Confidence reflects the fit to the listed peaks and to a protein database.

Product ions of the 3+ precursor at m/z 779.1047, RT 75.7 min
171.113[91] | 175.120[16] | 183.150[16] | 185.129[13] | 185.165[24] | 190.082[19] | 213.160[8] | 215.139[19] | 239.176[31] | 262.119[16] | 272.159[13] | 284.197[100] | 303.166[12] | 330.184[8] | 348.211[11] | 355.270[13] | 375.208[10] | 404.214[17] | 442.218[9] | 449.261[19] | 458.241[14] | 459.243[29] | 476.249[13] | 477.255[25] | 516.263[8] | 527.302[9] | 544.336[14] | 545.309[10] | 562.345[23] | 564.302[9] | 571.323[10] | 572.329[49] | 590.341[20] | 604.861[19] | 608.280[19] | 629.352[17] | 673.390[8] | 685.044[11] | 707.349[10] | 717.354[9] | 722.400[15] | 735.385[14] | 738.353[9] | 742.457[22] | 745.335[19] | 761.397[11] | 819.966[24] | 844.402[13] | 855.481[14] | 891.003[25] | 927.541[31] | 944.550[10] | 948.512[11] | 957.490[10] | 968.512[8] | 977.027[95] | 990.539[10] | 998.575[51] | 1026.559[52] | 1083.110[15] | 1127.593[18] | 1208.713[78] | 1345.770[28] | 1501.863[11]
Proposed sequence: VALVGDAAHGVHPIAGQGLNLGLR - 99%
Elemental formula: C103H171N33O29 | Monoisotopic mass: 2334.2920 Da | Error: +0.1 ppm | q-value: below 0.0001 | Source protein: 2-octaprenyl-3-methyl-6-methoxy-1,4-benzoquinol hydroxylase / 2-octaprenyl-6-methoxyphenol hydroxylase (Pden_2670, A1B5G3) | Location: 297-320 | Organism: Paracoccus denitrificans | Measured neutral mass: 2334.292 Da
Ion assignments:
  171.11 b2
  175.12 y1
  185.13 internal-AL
  185.17 internal-LV-CO
  213.16 internal-LV
  284.20 b3
  564.30 b12++
  604.86 y12++
  673.39 y13++
  722.40 y22+++
  742.46 y7
  819.97 y16++
  855.48 y17++
  891.00 y18++
  927.54 y9
  948.51 y19++
  968.51 y20-NH3++
  977.03 y20++
  990.54 b11
  998.58 y10
  1026.56 y21++
  1083.11 y22++
  1127.59 b12
  1208.71 y12
  1345.77 y13
  1501.86 y15

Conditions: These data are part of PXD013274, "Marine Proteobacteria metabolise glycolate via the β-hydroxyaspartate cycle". Origin (species): Paracoccus denitrificans PD1222. Sample details: strain: PD1222; material: cells; time: mid-exponential phase; extract: SDS lysate, tryptic peptides (SP3). Proteolytic enzyme: trypsin. Analysis was carried out on Q Exactive.